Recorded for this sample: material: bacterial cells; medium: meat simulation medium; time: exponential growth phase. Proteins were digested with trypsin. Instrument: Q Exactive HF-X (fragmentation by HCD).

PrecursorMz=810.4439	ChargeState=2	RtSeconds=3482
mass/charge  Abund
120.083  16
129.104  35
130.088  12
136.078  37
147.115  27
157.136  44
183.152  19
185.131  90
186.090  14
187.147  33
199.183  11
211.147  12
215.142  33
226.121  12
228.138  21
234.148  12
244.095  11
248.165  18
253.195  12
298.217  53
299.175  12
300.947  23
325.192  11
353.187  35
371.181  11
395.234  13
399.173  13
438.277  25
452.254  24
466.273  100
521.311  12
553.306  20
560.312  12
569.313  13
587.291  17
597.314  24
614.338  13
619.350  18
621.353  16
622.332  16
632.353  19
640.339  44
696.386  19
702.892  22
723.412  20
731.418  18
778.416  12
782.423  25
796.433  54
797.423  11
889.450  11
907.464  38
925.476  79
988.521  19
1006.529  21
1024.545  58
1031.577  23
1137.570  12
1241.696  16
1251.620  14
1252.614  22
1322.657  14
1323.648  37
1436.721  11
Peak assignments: 466.273 [b5-NH3]; 185.131 [b2]; 796.433 [y8]; 298.217 [b3]; 157.136 [a2]; 640.339 [y6]; 907.464 [y9]; 129.104 [y1-H2O]; 147.115 [y1]; 452.254 [y4]; 597.314 [b6-NH3]; 1252.614 [y12+i]; 1006.529 [y10]; 553.306 [y5]; 988.521 [y10-H2O]; 696.386 [b7-NH3]; 248.165 [y2]; 120.083 [immonium F]; 622.332 [y6-H2O]; 1251.620 [y12]; 186.090 [int(AN)]; 1322.657 [y13]; 614.338 [b6]; 395.234 [y3]; 399.173 [int(MVE(-h2o)G)]; 778.416 [y8-H2O]; 299.175 [int(IAN)]; 130.088 [y1-NH3]; 1137.570 [y11]; 889.450 [y9-H2O]
Best candidate: ALIANMVE(-h2o)GVSTGFTK, high, 85%
Modifications: dehydration on E8
Elemental formula: C72H118N18O22S
Theoretical neutral mass: 1618.8389 Da
Mass error: +21.2 ppm
Share of listed intensity explained: 53%
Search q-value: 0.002
Order not shown by the fragments: A1-L2, G9-V10